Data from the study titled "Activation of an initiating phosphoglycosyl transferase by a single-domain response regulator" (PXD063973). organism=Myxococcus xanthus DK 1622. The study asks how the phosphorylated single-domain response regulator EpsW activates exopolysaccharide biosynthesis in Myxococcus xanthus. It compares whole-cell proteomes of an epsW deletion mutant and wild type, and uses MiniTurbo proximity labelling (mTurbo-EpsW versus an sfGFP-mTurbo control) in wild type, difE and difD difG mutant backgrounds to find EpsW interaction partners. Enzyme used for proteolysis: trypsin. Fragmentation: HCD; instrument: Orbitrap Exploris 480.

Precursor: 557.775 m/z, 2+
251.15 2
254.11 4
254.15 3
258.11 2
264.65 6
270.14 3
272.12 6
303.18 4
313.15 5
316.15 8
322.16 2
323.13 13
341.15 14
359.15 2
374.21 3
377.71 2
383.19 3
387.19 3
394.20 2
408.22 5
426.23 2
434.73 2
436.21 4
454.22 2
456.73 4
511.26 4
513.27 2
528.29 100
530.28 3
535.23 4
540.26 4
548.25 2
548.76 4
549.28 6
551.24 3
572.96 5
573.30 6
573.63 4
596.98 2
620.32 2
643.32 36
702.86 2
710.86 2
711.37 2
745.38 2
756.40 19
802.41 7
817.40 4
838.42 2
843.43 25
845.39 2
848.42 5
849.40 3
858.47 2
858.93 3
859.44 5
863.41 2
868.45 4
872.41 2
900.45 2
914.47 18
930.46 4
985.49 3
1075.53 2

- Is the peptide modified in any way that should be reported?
  No.

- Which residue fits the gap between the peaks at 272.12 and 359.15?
  Here the gap is 87.03, a match for serine (S) with its residue mass of 87.03.

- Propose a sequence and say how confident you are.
  EAASLDPQQR
Est. probability: 99%

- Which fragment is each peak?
  254.11 is b3-H2O, 272.12 is b3, 303.18 is y2, 313.15 is y5-H2O^2, 316.15 is SLD internal, 322.16 is y5^2, 341.15 is b4-H2O, 359.15 is b4, 387.19 is ASLD internal, 454.22 is b5-H2O, 511.26 is y4-NH3, 528.29 is y4, 643.32 is y5, 756.40 is y6, 843.43 is y7, 914.47 is y8

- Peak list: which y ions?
  y2, y4, y5, y6, y7 and y8.

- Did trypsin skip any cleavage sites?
  Zero.

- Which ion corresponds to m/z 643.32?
  Identity of m/z 643.32: y5 - the last 5 residues (DPQQR), charge 1+.